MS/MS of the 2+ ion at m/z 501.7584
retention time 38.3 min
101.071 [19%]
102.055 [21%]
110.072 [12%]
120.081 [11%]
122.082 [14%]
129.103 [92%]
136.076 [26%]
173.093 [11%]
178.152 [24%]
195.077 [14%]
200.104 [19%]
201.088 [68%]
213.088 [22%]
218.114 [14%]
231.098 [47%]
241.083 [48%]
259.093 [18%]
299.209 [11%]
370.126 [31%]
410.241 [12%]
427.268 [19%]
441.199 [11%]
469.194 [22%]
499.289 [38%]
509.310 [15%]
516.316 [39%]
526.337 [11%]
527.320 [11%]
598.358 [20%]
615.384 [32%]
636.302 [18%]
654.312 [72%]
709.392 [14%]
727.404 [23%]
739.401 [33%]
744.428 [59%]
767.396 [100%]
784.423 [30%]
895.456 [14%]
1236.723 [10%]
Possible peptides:
* EEEVKGLQA	high
Modified residues: none | Precursor error: -0.7 ppm | Share of listed intensity explained: 65% | Bond coverage: 4 of 8 | Stretches of unproven order: K5-L7, Q8-A9
Peak labels: 218.114 [y2]; 516.316 [y5]; 615.384 [y6]; 744.428 [y7]; 259.093 [b2]; 200.104 [y2-H2O]; 201.088 [y2-NH3]; 499.289 [y5-NH3]; 598.358 [y6-NH3]; 727.404 [y7-NH3]; 241.083 [b2-H2O]; 370.126 [b3-H2O]; 469.194 [b4-H2O]; 654.312 [b6-H2O]; 767.396 [b7-H2O]; 895.456 [b8-H2O]; 102.055 [a1]; 231.098 [a2]; 299.209 [int KGL]; 427.268 [int KGLQ]; 101.071 [imm(Q)]

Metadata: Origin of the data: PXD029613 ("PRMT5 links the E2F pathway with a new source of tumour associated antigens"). Origin (species): Homo sapiens. Conditions of this sample: strain: HCT116; material: colon cancer cells. Take into account that no protease digestion was applied to these peptides. The instrument was Orbitrap Fusion Lumos.